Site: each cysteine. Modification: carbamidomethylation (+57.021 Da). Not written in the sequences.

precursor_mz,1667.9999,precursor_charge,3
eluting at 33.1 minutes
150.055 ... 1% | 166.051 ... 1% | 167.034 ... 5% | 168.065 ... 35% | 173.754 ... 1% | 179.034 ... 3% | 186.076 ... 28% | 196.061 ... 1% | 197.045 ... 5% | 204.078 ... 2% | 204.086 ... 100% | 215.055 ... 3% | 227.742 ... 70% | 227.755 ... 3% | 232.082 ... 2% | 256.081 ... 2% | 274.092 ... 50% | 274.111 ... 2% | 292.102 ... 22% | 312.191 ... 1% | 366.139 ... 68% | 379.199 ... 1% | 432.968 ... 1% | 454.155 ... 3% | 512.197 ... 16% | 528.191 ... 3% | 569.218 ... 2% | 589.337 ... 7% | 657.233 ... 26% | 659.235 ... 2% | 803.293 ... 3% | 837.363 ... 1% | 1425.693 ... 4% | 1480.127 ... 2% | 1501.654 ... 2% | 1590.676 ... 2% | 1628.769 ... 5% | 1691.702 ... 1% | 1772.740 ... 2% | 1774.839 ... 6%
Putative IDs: unidentified

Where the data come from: Digestion: trypsin. Spectra were acquired by HCD fragmentation.